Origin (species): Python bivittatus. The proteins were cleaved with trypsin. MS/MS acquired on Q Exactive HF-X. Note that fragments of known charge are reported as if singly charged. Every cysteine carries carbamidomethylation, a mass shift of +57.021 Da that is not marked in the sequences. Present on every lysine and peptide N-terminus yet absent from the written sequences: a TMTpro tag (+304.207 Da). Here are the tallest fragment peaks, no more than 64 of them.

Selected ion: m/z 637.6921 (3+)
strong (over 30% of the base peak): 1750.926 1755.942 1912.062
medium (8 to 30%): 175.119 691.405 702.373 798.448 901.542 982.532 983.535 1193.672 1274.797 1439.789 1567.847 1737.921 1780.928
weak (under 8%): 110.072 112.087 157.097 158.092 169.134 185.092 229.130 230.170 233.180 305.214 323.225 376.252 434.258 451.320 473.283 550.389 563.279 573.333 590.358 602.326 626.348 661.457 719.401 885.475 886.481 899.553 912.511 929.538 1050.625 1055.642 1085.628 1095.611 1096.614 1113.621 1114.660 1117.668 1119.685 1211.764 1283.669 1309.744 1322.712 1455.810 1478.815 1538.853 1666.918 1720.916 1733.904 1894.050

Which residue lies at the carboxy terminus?
Arginine [R].

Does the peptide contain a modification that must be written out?
No, nothing to report.

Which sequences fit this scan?
EREPLPSPVEQVAR
Confidence: high, 99%
Alternative assignments: none in contention

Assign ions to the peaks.
798.448 = y7; 175.119 = y1; 702.373 = b3-NH3; 901.542 = a5; 982.532 = y9; 691.405 = a3; 929.538 = b5; 473.283 = y4; 719.401 = b3; 1309.744 = b9; 1113.621 = b7; 590.358 = b2; 602.326 = y5; 912.511 = b5-NH3; 1085.628 = a7; 305.214 = tag ion; 158.092 = y1-NH3; 573.333 = b2-NH3; 886.481 = y8 M+1; 885.475 = y8; 229.130 = y2-NH3; 1096.614 = y10 M+1; 1095.611 = y10; 434.258 = b1; 112.087 = immonium R-NH3

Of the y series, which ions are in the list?
y1, y4, y5, y7, y8, y9 and y10.

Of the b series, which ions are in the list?
b1, b2, b3, b5, b7 and b9.

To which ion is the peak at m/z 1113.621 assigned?
The signal at m/z 1113.621 is annotated b7: the first 7 residues (EREPLPS), charge 1+.

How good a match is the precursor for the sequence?
The error is -0.1 ppm, given a calculated m/z of 637.6921.